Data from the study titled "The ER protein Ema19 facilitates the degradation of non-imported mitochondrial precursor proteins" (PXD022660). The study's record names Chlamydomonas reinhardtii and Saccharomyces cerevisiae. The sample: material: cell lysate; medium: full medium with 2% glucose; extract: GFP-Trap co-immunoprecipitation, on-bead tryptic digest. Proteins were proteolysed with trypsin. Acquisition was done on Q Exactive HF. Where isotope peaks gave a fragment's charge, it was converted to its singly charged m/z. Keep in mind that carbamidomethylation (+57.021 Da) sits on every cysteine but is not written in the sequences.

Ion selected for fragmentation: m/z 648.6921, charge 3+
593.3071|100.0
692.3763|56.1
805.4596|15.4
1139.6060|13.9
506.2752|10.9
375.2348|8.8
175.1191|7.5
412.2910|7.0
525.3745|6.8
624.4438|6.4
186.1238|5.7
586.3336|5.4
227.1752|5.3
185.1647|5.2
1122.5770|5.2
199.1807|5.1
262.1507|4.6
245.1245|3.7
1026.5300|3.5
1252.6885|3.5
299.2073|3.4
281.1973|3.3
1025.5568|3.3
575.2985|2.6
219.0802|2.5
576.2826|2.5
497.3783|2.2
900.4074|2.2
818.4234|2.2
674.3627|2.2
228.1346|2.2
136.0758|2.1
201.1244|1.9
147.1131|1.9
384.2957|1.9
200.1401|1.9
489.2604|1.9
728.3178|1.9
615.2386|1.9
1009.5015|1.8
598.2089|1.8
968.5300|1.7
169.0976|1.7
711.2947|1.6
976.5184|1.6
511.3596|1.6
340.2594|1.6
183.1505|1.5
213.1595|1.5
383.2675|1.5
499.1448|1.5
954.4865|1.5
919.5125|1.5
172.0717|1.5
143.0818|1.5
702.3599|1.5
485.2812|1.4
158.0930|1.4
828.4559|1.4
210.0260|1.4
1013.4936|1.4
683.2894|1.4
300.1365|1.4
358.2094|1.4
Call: GKLLIVDDNGNLVSMLSR [firm]
PTMs: none
Calculated mass: 1943.0510 Da
Intensity explained: 86%
Bond coverage: 14 of 17
Observed mass: 1943.054 Da
Stretches of unproven order: G1-K2, D7-N9
Peak assignments:
- y1-NH3, 158.0930
- b2-NH3, 169.0976
- int NG, 172.0717
- y1, 175.1191
- int IV-CO, 185.1647
- b2, 186.1238
- int LL-CO, 199.1807
- int NL-CO, 200.1401
- int LS, 201.1244
- int IV, 213.1595
- int SM, 219.0802
- int LL, 227.1752
- int NL, 228.1346
- y2-NH3, 245.1245
- y2, 262.1507
- b3-H2O, 281.1973
- b3, 299.2073
- int LLI, 340.2594
- y3-NH3, 358.2094
- y3, 375.2348
- a4, 384.2957
- b4, 412.2910
- a5, 497.3783
- y4, 506.2752
- b5, 525.3745
- y5-H2O, 575.2985
- y5-NH3, 576.2826
- y5, 593.3071
- b6, 624.4438
- y6-H2O, 674.3627
- y6, 692.3763
- y7, 805.4596
- y9, 976.5184
- b10, 1025.5568
- b11-NH3, 1122.5770
- b11, 1139.6060
- b12, 1252.6885